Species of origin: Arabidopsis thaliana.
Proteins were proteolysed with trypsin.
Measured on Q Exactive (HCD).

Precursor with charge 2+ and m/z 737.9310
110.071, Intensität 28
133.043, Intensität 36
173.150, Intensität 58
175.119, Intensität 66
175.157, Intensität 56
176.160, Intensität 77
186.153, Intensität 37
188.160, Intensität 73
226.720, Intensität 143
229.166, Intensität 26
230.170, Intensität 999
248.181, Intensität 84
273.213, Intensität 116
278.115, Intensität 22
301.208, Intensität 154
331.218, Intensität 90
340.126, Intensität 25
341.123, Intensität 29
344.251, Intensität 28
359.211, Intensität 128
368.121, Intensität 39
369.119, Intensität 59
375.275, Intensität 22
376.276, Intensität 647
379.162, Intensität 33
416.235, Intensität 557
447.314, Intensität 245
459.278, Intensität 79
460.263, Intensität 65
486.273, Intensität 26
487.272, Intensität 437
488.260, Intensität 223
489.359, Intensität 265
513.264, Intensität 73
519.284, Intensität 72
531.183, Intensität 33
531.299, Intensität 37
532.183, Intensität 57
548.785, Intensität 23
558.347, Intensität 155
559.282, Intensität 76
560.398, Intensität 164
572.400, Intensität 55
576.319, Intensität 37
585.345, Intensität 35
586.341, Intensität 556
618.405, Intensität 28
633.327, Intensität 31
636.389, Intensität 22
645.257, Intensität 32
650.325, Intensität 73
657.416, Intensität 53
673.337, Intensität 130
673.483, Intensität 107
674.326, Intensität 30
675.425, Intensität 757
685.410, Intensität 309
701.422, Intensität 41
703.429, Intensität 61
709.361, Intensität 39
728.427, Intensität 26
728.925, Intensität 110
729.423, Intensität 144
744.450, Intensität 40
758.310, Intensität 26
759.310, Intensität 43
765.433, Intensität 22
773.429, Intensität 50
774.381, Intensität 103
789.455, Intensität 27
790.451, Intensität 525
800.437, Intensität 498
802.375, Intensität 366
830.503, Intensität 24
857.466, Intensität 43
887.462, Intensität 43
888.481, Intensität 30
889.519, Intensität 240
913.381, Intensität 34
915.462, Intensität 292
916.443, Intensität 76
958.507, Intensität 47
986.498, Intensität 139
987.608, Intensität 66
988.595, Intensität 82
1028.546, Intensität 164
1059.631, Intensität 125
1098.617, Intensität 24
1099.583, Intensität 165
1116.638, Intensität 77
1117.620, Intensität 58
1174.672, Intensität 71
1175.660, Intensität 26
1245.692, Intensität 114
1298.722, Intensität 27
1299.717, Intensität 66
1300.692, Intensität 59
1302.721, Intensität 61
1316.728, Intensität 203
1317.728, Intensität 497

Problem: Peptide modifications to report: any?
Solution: Yes, list a TMT 6/10/11-plex tag on the N-terminus and a TMT 6/10/11-plex tag on K9.

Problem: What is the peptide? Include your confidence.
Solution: [TMT6plex]-EEANEIIAK[TMT6plex]
ID confidence: very likely, 90%
Competing matches: none

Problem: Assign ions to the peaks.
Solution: [(230.170, "cleaved tag"), (331.218, "a1+"), (359.211, "b1+"), (376.276, "y1+"), (447.314, "y2+"), (460.263, "a2+"), (488.260, "b2+"), (531.299, "a3+"), (560.398, "y3+"), (673.337, "b4+"), (673.483, "y4+"), (728.925, "prec-H2O++"), (729.423, "prec-NH3++"), (774.381, "a5+"), (802.375, "b5+"), (887.462, "a6+"), (915.462, "b6+"), (987.608, "y7+"), (1028.546, "b7+"), (1099.583, "b8+"), (1116.638, "y8+")]

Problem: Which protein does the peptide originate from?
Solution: Large ribosomal subunit protein bL12 C-terminal domain-containing protein (At3g06040, A0A384L0Y5), residues 167 to 175 (other genes whose proteins hold it: 2).

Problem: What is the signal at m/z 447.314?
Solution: At m/z 447.314: y2+, corresponding to the last 2 residues (AK), charge 1+.

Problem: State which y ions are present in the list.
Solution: y1, y2, y3, y4, y7 and y8.